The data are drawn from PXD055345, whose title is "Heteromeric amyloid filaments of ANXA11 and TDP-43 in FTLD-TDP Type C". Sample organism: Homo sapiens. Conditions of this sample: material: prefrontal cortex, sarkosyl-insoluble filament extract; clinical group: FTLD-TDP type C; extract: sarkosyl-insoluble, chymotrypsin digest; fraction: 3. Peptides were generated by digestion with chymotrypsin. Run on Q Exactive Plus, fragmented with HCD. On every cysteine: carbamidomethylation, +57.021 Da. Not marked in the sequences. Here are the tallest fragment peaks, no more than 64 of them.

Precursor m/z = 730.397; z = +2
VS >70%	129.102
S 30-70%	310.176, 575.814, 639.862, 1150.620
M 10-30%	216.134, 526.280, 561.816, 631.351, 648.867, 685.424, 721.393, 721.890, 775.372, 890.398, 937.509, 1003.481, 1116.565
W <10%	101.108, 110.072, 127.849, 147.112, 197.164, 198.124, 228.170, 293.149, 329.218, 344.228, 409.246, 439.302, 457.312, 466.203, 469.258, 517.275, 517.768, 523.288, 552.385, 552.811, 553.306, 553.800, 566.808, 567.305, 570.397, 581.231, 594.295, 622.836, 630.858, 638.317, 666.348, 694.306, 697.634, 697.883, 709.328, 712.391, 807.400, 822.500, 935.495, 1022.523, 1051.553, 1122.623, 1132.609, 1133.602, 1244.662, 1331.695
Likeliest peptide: KSKLLDHDNVKY
Match probability: 99%
Other candidates: none found
Mods: none
Elemental formula: C65H106N18O20
Matched intensity: 70%
Backbone bonds with an ion: 11 of 11
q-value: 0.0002
Protein: Ganglioside-induced differentiation-associated protein 1 (GDAP1, Q8TB36)
Position in protein: 193-204
Species: Homo sapiens
Precursor neutral mass: 1458.779 Da
Stretches of unproven order: none
Assignments: {"y2": 310.176, "b11 2+": 639.862, "b10": 1150.620, "b10 2+": 575.814, "precursor-NH3 2+": 721.890, "b9 2+": 526.280, "y6": 775.372, "b6": 685.424, "precursor-H2O 2+": 721.393, "y7": 890.398, "b11-NH3 2+": 631.351, "b2": 216.134, "y8": 1003.481, "b8": 937.509, "y9": 1116.565, "b5": 570.397, "y11 2+": 666.348, "b4-H2O": 439.302, "b9": 1051.553, "y4": 523.288, "b3": 344.228, "y10 2+": 622.836, "y11": 1331.695, "a10": 1122.623, "b10-NH3": 1133.602, "b10-NH3 2+": 567.305, "b11-H2O 2+": 630.858, "b10-H2O 2+": 566.808, "b4": 457.312, "internal VK": 228.170, "b10-H2O": 1132.609, "y2-NH3": 293.149, "b9-NH3 2+": 517.768, "y5": 638.317, "y10": 1244.662, "b2-H2O": 198.124, "internal HDNV": 466.203, "b9-H2O 2+": 517.275, "b5-H2O": 552.385, "immonium H": 110.072, "b8 2+": 469.258, "a1": 101.108, "y3": 409.246, "internal SKL": 329.218}